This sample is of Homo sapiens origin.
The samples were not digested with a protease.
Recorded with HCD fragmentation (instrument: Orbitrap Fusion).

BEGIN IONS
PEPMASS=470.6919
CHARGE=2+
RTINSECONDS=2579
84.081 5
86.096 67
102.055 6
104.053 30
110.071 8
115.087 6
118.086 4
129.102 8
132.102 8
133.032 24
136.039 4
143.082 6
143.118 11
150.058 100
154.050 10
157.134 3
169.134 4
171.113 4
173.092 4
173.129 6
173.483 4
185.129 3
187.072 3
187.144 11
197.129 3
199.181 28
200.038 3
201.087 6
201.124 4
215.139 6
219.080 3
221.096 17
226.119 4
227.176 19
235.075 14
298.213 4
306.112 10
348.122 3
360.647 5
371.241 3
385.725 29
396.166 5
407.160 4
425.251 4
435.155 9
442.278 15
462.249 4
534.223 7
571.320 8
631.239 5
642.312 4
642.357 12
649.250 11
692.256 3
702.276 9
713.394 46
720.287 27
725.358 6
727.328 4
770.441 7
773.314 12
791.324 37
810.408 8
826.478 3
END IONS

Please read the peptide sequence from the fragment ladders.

For the precursor at m/z 470.6919 in charge state 2+, the neutral mass is 939.369 Da.

Stepping through the y ions from the C-terminus, beginning from water plus a proton (19.018):
y1 150.058: +131.040 = M
y2 221.096: +71.038 = A
y ion 407.160: +186.064 = maybe W, or A + D, or E + G; order not shown
What is left from the last y ion to MH+: 533.22 = residues left unassigned

Starting from a proton (1.007), the b series reads from the N-terminus:
b2 235.075: +234.068 = maybe C + M, or M(+15.99) + S; order not shown
b3 306.112: +71.037 = A
b4 435.155: +129.043 = E
b5 534.223: +99.068 = V
b6 649.250: +115.027 = D
b7 720.287: +71.037 = A
b8 791.324: +71.037 = A
Gap between the last b ion and the whole peptide (MH+, less water): 131.04 = M

Together the steps give [234.068 Da]AEVDAAM, with each open stretch written as its mass.

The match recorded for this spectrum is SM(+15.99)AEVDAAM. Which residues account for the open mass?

Gap 234.068 -> SM(+15.99) (234.067)
Calculated mass 939.368 Da; observed 939.369 Da.

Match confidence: 99%
Ions assigned:
y1 +M: 150.058
y2 +A: 221.096
y4 +DA: 407.160
b2 +SM(+15.99): 235.075
b3 +A: 306.112
b4 +E: 435.155
b5 +V: 534.223
b6 +D: 649.250
b7 +A: 720.287
b8 +A: 791.324
b6-H2O: 631.239
b7-H2O: 702.276
b8-CH4SO: 727.328
b8-H2O: 773.314
M(+15.99)AE internal: 348.122
imm. E: 102.055
imm. M: 104.053